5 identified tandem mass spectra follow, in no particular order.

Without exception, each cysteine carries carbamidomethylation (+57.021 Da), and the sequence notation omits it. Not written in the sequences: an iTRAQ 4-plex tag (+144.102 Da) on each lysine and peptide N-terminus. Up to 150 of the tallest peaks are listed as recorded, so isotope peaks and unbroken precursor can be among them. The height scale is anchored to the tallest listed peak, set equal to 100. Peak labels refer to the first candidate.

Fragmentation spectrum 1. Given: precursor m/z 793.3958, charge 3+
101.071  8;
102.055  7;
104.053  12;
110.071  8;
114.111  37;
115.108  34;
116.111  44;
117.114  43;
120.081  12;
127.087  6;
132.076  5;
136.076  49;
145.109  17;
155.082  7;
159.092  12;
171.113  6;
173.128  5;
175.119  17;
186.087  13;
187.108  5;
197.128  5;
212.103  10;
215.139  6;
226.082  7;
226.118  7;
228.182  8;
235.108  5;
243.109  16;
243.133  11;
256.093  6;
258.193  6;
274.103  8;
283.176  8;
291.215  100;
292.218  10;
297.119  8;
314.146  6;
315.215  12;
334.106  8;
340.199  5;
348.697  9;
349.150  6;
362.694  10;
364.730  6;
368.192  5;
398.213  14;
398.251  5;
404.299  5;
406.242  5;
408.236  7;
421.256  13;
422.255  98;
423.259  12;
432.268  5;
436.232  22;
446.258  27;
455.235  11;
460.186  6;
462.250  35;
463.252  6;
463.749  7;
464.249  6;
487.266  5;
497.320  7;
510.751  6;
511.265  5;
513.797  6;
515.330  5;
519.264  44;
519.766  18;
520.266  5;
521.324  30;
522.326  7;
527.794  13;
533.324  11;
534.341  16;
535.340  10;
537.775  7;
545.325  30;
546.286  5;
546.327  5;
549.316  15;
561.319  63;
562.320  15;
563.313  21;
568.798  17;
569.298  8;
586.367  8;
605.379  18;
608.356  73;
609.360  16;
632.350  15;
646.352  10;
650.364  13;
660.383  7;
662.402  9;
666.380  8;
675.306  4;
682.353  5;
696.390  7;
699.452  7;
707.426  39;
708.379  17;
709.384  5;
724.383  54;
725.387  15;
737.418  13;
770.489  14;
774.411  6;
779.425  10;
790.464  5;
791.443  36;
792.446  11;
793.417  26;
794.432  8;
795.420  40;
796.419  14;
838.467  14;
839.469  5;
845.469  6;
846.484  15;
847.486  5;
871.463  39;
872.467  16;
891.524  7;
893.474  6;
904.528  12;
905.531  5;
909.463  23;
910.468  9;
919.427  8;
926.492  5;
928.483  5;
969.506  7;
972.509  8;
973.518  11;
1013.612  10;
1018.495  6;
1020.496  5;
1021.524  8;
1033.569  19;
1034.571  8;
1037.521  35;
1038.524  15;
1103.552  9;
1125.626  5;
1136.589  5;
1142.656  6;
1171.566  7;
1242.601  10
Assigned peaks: 291.22 y1 +K, 422.26 y2 +M, 521.32 y3 +V, 608.36 y4 +S, 707.43 y5 +V, 838.47 y6 +M, 969.51 y7 +M, 1171.57 y9 +SD, 1242.60 y10 +A, 315.22 b2 +GL, 462.25 b3 +M[Oxidation], 561.32 b4 +V, 724.38 b5 +Y, 795.42 b6 +A, 909.46 b7 +N, 1037.52 b8 +Q, 1136.59 b9 +V, 398.25 b3-64, 497.32 b4-64, 660.38 b5-64, 845.47 b7-64, 973.52 b8-64, 1020.50 b8-17, 533.32 a4, 696.39 a5, 171.11 internal-VA, 186.09 internal-AN, 187.11 internal-VS, 235.11 internal-YA, 243.11 internal-NQ, 256.09 internal-ASD-18, 274.10 internal-ASD, 314.15 internal-ANQ, 334.11 internal-SDM, 349.15 internal-YAN, 101.07 Q immonium, 104.05 M immonium, 136.08 Y immonium, 145.11 tag ion, 114.11 reporter, 115.11 reporter, 116.11 reporter, 117.11 reporter, 292.22 y1 isotope, 423.26 y2 isotope, 463.25 b3 isotope, 522.33 y3 isotope, 562.32 b4 isotope, 609.36 y4 isotope, 725.39 b5 isotope, 796.42 b6 isotope, 839.47 y6 isotope, 910.47 b7 isotope, 1038.52 b8 isotope
Peptide matches:
  GLM[Oxidation]VYANQVASDMMVSVMK	high, 99%
Residues whose order the peaks leave open: G1-L2, S11-D12

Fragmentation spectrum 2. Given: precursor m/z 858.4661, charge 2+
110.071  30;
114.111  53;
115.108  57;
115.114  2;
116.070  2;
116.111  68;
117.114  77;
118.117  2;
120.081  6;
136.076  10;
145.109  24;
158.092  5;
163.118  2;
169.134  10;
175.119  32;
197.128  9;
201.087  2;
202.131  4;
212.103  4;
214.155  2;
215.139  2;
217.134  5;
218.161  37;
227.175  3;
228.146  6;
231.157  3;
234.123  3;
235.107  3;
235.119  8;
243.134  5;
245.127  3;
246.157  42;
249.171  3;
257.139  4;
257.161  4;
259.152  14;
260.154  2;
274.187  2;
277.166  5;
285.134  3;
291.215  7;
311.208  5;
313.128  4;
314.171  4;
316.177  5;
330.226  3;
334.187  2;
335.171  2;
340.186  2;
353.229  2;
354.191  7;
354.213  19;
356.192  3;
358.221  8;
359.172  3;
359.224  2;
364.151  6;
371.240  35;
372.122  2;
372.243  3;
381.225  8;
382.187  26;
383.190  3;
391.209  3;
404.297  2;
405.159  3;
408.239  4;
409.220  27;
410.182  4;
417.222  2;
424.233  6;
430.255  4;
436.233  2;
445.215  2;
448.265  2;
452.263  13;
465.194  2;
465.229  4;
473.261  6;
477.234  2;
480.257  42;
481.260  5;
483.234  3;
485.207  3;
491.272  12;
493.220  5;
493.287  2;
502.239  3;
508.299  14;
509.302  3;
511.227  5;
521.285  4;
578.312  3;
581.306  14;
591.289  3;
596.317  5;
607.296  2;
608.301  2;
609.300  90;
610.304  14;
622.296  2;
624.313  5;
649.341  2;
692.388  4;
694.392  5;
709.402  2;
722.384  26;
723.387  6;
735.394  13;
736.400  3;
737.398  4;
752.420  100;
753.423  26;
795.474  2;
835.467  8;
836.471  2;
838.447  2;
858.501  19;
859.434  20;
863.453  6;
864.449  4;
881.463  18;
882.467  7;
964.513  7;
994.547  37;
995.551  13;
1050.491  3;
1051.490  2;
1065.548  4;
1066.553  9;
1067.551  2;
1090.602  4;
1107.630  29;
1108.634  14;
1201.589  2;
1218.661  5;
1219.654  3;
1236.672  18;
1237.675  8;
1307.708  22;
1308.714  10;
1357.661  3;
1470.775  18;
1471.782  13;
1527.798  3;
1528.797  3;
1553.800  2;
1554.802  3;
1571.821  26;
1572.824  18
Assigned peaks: 175.12 y1 +R, 274.19 y2 +V, 371.24 y3 +P, 508.30 y4 +H, 752.42 y6 +PF, 881.46 y7 +E, 994.55 y8 +L, 1107.63 y9 +I, 1236.67 y10 +E, 1307.71 y11 +A, 1470.78 y12 +Y, 246.16 b1 +T, 409.22 b2 +Y, 480.26 b3 +A, 609.30 b4 +E, 722.38 b5 +I, 835.47 b6 +L, 964.51 b7 +E, 158.09 y1-17, 257.16 y2-17, 353.23 y3-18, 354.21 y3-17, 491.27 y4-17, 735.39 y6-17, 863.45 y7-18, 1090.60 y9-17, 1218.66 y10-18, 391.21 b2-18, 591.29 b4-18, 218.16 a1, 381.23 a2, 452.26 a3, 581.31 a4, 694.39 a5, 169.13 internal-PV-28, 197.13 internal-PV, 201.09 internal-AE, 215.14 internal-EI-28, 217.13 internal-PF-28, 227.18 internal-IL, 235.11 internal-YA, 235.12 internal-HP, 243.13 internal-EI, 245.13 internal-PF, 257.14 internal-FH-28, 285.13 internal-FH, 314.17 internal-AEI, 334.19 internal-HPV, 340.19 internal-LEP, 364.15 internal-YAE, 382.19 internal-PFH, 477.23 internal-YAEI, 511.23 internal-EPFH, 578.31 internal-PFHPV, 110.07 H immonium, 120.08 F immonium, 136.08 Y immonium, 145.11 tag ion, 114.11 reporter, 115.11 reporter, 115.11 reporter, 116.11 reporter, 117.11 reporter, 118.12 reporter isotope, 372.24 y3 isotope, 383.19 internal-PFH isotope, 481.26 b3 isotope, 509.30 y4 isotope, 610.30 b4 isotope, 723.39 b5 isotope, 736.40 y6-17 isotope, 753.42 y6 isotope, 836.47 b6 isotope, 864.45 y7-18 isotope, 882.47 y7 isotope, 995.55 y8 isotope, 1108.63 y9 isotope, 1219.65 y10-18 isotope, 1237.68 y10 isotope, 1308.71 y11 isotope, 1471.78 y12 isotope
Peptide matches:
  TYAEILEPFHPVR	high, 99%
Residues whose order the peaks leave open: P8-F9

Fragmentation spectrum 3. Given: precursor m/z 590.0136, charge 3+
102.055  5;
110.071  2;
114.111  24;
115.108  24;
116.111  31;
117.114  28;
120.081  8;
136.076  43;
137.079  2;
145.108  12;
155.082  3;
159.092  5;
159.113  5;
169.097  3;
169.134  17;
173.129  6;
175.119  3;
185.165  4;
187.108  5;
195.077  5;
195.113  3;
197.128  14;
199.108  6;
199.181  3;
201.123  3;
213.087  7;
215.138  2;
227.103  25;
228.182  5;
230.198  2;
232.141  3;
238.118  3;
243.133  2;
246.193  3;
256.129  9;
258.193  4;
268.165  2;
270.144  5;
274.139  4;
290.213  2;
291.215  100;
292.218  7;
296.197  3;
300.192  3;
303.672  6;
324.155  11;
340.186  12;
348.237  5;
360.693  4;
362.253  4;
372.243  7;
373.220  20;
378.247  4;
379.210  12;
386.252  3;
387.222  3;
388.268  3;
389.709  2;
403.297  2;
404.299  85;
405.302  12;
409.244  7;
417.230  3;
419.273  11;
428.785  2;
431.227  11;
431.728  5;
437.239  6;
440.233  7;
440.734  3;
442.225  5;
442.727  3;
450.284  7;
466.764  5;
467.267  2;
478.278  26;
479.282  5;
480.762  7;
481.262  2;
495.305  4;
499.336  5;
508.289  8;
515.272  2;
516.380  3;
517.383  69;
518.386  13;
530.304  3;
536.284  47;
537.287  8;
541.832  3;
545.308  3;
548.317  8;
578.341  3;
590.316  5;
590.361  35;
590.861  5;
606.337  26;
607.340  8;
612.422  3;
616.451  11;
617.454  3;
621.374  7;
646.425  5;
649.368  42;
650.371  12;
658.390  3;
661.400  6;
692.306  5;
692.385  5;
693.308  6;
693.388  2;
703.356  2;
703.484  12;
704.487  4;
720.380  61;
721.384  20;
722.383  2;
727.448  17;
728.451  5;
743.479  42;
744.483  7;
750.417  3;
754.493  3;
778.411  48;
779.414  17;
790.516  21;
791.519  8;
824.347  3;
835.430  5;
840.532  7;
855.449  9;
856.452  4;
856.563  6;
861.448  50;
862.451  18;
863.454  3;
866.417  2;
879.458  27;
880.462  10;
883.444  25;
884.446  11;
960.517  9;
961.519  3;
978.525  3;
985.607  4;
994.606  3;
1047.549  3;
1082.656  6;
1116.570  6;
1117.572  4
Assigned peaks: 291.22 y1 +K, 404.30 y2 +L, 517.38 y3 +L, 616.45 y4 +V, 703.48 y5 +S, 790.52 y6 +S, 258.19 b1 +I, 373.22 b2 +D, 536.28 b3 +Y, 649.37 b4 +L, 778.41 b5 +E, 879.46 b6 +T, 978.53 b7 +V, 861.45 b6-18, 960.52 b7-18, 1047.55 b8-18, 230.20 a1, 508.29 a3, 621.37 a4, 750.42 a5, 159.11 internal-VS-28, 169.10 internal-VS-18, 173.13 internal-TV-28, 187.11 internal-VS, 201.12 internal-TV, 215.14 internal-LE-28, 243.13 internal-LE, 256.13 internal-VSS-18, 274.14 internal-VSS, 300.19 internal-SVL, 387.22 internal-SSVL, 102.06 E immonium, 136.08 Y immonium, 145.11 tag ion, 114.11 reporter, 115.11 reporter, 116.11 reporter, 117.11 reporter, 137.08 Y immonium isotope, 292.22 y1 isotope, 405.30 y2 isotope, 518.39 y3 isotope, 537.29 b3 isotope, 617.45 y4 isotope, 650.37 b4 isotope, 704.49 y5 isotope, 779.41 b5 isotope, 791.52 y6 isotope, 862.45 b6-18 isotope, 863.45 b6-18 2nd isotope, 880.46 b6 isotope, 961.52 b7-18 isotope
Peptide matches:
  IDYLETVSSVLLK	high, 99%
Residues whose order the peaks leave open: none

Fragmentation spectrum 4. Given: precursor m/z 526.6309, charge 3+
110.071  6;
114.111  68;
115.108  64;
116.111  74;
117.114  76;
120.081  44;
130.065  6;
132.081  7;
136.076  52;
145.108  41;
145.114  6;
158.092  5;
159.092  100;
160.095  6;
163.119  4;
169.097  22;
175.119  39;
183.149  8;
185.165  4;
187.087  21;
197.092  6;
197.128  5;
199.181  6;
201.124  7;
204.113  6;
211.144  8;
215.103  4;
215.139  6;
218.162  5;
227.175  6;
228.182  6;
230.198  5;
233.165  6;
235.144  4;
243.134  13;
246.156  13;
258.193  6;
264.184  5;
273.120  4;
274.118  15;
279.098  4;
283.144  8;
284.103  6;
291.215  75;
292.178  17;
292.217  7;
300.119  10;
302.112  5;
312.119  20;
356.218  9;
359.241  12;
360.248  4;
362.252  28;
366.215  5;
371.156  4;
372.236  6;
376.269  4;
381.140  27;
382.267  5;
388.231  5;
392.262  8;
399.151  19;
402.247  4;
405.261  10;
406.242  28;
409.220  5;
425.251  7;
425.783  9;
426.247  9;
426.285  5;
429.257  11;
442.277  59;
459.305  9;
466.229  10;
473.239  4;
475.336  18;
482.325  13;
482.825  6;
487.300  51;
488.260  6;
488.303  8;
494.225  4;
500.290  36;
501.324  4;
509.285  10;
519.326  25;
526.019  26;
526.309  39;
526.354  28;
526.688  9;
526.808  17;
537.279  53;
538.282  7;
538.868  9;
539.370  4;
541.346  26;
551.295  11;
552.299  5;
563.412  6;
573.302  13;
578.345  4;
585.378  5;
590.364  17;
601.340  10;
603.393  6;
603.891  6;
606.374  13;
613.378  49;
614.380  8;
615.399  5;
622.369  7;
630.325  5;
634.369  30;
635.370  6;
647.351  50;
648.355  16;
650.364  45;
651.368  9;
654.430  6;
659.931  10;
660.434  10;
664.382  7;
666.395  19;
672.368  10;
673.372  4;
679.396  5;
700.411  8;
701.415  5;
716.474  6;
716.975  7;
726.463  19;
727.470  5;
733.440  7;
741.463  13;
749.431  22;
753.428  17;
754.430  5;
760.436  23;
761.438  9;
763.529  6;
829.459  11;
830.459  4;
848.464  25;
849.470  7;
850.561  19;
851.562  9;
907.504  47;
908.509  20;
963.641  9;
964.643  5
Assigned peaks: 291.22 y1 +K, 406.24 y2 +D, 519.33 y3 +L, 666.40 y4 +F, 829.46 y5 +Y, 246.16 b1 +T, 409.22 b2 +Y, 537.28 b3 +Q, 650.36 b4 +L, 749.43 b5 +V, 388.23 y2-18, 218.16 a1, 509.29 a3, 622.37 a4, 120.08 F immonium, 136.08 Y immonium, 145.11 tag ion, 114.11 reporter, 115.11 reporter, 116.11 reporter, 117.11 reporter, 292.22 y1 isotope, 538.28 b3 isotope, 651.37 b4 isotope, 830.46 y5 isotope
Peptide matches:
  TYQLVYFLDK	high, 99%
Residues whose order the peaks leave open: none

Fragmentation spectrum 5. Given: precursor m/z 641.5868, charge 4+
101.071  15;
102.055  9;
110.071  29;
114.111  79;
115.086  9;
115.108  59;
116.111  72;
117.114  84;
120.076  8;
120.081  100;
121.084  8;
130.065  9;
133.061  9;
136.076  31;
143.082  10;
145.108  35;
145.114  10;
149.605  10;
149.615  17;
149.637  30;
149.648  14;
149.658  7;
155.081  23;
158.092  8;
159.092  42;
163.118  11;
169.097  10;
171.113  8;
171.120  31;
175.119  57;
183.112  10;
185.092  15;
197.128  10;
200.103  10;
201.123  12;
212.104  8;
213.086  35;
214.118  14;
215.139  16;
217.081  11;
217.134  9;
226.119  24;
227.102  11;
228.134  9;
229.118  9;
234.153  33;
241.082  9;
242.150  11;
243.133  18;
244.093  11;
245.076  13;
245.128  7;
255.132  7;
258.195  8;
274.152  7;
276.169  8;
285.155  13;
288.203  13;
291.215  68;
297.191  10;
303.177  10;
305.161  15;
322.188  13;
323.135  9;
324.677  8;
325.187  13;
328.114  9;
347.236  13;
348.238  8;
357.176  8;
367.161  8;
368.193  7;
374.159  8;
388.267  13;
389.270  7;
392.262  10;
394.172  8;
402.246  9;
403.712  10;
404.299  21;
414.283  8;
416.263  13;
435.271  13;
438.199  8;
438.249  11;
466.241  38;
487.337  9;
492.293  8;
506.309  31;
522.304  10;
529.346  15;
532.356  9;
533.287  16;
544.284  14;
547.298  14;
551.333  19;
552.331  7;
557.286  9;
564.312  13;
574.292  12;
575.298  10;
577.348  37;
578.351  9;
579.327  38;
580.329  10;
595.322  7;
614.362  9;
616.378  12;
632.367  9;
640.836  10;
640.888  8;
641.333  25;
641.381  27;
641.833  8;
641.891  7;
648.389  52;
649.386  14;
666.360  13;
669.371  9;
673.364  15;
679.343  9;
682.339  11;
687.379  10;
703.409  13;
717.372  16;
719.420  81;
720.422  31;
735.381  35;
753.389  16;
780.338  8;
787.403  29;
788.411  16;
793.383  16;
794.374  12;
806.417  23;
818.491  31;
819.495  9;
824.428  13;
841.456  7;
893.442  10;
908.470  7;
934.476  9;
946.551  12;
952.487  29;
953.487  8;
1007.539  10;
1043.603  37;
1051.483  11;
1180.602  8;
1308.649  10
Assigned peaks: 175.12 y1 +R, 322.19 y2 +F, 435.27 y3 +I, 506.31 y4 +A, 577.35 y5 +A, 648.39 y6 +A, 719.42 y7 +A, 818.49 y8 +V, 946.55 y10 +GA, 1043.60 y11 +P, 522.30 y11(2+), 303.18 b2 +AS, 466.24 b3 +Y, 579.33 b4 +I, 666.36 b5 +S, 753.39 b6 +S, 824.43 b7 +A, 952.49 b8 +Q, 1180.60 b10 +LD, 1308.65 b11 +Q, 158.09 y1-17, 305.16 y2-17, 735.38 b6-18, 934.48 b8-18, 438.25 a3, 551.33 a4, 214.12 internal-AAA, 226.12 internal-PGA, 228.13 internal-GAV, 242.15 internal-AVA, 285.16 internal-AAAA, 325.19 internal-PGAV, 357.18 internal-QLD, 367.16 internal-PDPG, 438.20 internal-QPDP, 101.07 Q immonium, 120.08 F immonium, 136.08 Y immonium, 145.11 tag ion, 114.11 reporter, 115.11 reporter, 116.11 reporter, 117.11 reporter, 121.08 F immonium isotope, 552.33 a4 isotope, 578.35 y5 isotope, 580.33 b4 isotope, 720.42 y7 isotope, 819.50 y8 isotope, 953.49 b8 isotope
Peptide matches:
  ASYISSAQLDQPDPGAVAAAAIFR	high, 99%
Residues whose order the peaks leave open: A1-S2, L9-D10, P12-D13, G15-A16

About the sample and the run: This sample is of Mus musculus origin. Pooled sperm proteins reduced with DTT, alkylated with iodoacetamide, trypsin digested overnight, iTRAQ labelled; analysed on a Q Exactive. Sample conditions: material: sperm; itraq mix: Cmtm4 knockout and wild type. Protease for the digest: trypsin. Instrument for these spectra: Q Exactive.